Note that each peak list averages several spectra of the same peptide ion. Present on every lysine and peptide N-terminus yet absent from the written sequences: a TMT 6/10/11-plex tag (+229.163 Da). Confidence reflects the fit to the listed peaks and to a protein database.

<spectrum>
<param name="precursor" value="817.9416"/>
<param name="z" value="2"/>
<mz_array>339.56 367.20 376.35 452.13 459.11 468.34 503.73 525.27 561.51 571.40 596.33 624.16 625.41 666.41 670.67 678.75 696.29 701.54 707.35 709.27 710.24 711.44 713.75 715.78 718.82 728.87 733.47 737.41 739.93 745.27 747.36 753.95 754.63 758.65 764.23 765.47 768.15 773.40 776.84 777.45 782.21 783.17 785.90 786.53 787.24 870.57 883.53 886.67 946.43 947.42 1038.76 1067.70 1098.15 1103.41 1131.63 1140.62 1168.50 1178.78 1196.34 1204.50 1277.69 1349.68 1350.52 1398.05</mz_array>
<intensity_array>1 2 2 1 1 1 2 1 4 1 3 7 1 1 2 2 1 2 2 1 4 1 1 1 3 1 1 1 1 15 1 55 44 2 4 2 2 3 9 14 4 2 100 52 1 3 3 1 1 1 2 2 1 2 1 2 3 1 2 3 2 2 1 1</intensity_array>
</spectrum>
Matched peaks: [(376.35, "y(1) +K"), (561.51, "y(3) +GQ"), (870.57, "b(6)"), (596.33, "a(4)")]
ID: HTGVM[Oxidation]VGM[Oxidation]GQK
How sure: high, 90%
PTMs: oxidation on M5 and oxidation on M8
Intensity explained: 3%
Backbone bonds with an ion: 3 of 10
Order taken from the database: H1-V6, G7-M8, G9-Q10

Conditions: The biological material was derived from Zea mays. The experiment used CID for fragmentation. Expect fragment mass errors of up to 0.5 m/z.